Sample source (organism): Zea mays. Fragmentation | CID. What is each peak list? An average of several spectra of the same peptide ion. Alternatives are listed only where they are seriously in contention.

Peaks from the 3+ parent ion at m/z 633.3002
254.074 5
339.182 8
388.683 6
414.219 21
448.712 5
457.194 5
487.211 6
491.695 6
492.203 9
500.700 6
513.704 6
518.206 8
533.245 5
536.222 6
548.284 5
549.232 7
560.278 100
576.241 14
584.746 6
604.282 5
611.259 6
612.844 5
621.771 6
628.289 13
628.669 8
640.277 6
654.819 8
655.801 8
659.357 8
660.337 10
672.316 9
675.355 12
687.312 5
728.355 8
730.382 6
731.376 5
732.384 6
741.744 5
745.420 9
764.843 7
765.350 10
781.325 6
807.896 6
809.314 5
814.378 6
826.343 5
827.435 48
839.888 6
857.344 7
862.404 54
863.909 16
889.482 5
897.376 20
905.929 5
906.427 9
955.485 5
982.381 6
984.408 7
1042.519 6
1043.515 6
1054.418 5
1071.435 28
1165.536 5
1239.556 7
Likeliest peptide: SSN[+0.9840]GPFHQSGAPAVPGAGMK (low, 50%) or SSNGPFHQ[+0.9840]SGAPAVPGAGMK (very low, 35%)
Assignments (best match): 560.278 is y6 | 862.404 is y18^2+ | 827.435 is y9 | 1071.435 is b11 | 414.219 is y9^2+ | 576.241 is b12-17^2+ | 906.427 is y19^2+ 13C | 659.357 is y7 | 500.700 is b10^2+ | 1043.515 is y12 13C | 584.746 is b12^2+ | 491.695 is b10-18^2+ | 536.222 is b11^2+ | 611.259 is b13-18^2+ | 730.382 is y8 | 1042.519 is y12 | 982.381 is b10-18 | 1054.418 is b11-17 | 905.929 is y19^2+ | 955.485 is y11 | 731.376 is y8 13C | 604.282 is y19^3+